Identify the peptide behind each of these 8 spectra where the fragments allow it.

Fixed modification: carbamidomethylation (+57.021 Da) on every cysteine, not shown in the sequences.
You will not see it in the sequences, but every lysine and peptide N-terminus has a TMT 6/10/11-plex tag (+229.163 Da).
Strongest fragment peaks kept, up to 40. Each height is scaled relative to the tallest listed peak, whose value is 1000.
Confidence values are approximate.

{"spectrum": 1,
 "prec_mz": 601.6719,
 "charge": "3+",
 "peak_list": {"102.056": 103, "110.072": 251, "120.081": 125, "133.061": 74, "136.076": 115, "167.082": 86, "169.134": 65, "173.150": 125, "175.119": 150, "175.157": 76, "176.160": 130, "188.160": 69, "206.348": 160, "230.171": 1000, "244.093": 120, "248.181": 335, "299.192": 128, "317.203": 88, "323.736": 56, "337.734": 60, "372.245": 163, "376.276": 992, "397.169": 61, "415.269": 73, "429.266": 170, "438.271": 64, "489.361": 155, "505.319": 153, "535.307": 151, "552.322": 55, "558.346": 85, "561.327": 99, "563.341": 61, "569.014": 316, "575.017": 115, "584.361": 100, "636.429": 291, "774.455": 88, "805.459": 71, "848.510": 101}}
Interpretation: SKS[+79.9663]NPDFLK
Conf.: probable, 85%
Not ruled out: S[+79.9663]KSNPDFLK (outside chance, 15%)
These differ only in where the modification sits.
Peak labels for the leading candidate: 376.28 = y1, 489.36 = y2, 636.43 = y3, 848.51 = y5, 317.20 = b1, 337.73 = b2++, 372.25 = b3-H3PO4++, 429.27 = b4-H3PO4++, 535.31 = b6-H3PO4++, 569.01 = p-H3PO4+++, 120.08 = imm(F), 230.17 = whole tag

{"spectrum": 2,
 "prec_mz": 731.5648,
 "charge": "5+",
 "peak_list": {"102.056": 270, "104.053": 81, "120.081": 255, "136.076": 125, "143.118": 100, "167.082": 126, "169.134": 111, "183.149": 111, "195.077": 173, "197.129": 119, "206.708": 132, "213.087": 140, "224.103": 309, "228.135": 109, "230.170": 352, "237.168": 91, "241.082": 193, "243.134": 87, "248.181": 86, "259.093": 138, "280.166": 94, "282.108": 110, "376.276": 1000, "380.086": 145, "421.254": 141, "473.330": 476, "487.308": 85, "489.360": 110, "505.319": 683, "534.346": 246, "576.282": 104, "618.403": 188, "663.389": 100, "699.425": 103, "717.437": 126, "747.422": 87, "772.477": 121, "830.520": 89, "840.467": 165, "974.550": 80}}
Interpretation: no reliable match

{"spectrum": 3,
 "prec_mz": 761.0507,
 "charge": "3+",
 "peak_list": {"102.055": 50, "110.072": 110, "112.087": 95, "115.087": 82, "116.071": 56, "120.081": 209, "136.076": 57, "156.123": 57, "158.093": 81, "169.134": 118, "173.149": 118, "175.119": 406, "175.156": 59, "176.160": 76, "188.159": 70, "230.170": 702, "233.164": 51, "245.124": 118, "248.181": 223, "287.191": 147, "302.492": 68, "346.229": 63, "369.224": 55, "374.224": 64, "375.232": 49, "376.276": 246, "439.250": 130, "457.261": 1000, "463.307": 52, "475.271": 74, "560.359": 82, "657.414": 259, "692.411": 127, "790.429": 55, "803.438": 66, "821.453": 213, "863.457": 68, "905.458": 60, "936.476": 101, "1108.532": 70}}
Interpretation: not identified

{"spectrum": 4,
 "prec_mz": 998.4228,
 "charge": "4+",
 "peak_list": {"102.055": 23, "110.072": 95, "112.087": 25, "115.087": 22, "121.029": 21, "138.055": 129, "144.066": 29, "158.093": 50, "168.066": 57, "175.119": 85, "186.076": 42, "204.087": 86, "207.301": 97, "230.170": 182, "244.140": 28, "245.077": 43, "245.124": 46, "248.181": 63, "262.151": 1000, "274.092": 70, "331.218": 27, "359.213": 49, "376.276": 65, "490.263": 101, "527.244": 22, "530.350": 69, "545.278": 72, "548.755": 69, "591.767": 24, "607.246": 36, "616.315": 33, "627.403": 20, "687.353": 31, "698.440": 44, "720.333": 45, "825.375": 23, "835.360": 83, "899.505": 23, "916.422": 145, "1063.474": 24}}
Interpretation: not identified

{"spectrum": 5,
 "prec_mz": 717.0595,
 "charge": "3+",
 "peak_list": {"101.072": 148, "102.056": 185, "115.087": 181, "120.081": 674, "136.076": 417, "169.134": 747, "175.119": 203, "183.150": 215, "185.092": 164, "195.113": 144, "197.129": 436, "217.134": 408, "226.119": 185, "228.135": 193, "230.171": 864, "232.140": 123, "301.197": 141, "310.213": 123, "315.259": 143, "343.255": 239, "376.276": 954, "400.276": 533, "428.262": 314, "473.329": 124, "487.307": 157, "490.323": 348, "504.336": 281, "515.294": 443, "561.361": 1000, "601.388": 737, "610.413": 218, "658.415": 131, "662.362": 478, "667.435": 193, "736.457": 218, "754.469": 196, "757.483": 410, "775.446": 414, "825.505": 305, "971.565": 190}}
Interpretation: GLPLGSAVSS[+79.9663]PVLFSPVGR
Conf.: favoured, 70%
Not ruled out: GLPLGSAVS[+79.9663]SPVLFSPVGR (outside chance, 25%)
These differ only in where the modification sits.
Peak labels for the leading candidate: 175.12 = y1, 232.14 = y2, 428.26 = y4, 515.29 = y5, 662.36 = y6, 775.45 = y7, 971.57 = y9, 400.28 = b2, 610.41 = b4, 667.44 = b5, 754.47 = b6, 825.51 = b7, 736.46 = b6-H2O, 310.21 = internal-PVL, 120.08 = imm(F), 230.17 = whole tag

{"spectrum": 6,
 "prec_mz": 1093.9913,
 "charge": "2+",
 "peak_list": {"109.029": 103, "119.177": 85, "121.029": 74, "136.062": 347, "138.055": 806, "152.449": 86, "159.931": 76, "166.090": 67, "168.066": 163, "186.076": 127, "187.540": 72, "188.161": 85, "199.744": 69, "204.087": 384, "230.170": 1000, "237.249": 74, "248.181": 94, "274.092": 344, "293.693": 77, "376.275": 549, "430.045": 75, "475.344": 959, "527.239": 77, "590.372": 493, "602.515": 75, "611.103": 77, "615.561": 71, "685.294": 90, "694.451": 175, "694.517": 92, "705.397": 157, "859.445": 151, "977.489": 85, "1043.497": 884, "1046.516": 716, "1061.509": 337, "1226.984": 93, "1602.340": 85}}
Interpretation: no peptide assigned

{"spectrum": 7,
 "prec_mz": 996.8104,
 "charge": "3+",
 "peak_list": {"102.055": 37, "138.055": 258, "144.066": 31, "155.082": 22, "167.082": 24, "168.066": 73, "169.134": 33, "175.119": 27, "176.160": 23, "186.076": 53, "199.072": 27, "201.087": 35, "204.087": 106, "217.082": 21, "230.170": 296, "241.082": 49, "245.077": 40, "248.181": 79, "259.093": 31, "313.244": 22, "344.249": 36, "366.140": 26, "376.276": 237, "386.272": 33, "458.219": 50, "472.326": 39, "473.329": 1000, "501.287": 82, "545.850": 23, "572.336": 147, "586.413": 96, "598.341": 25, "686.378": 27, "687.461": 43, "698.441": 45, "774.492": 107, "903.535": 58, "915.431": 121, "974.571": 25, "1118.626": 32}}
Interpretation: unidentified

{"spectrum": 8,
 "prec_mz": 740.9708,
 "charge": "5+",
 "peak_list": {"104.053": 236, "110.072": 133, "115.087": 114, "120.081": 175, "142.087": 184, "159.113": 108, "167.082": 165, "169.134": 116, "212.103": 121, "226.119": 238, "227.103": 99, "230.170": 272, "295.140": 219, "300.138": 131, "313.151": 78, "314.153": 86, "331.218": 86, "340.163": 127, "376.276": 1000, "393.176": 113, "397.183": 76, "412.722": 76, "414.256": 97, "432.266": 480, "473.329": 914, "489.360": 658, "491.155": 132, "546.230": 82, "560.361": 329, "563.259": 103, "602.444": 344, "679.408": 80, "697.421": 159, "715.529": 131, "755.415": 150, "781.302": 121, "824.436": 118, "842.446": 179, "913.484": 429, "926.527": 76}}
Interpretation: unassigned

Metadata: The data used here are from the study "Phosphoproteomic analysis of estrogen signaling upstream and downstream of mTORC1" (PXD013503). The sample originates from Homo sapiens. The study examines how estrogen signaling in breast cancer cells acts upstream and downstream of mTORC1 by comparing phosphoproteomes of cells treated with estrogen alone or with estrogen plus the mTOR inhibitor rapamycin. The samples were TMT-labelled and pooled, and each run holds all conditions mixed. Cells digested with trypsin, TMT-labelled, phosphopeptide-enriched and fractionated; LC-MS/MS on a Q Exactive. Measured on Q Exactive.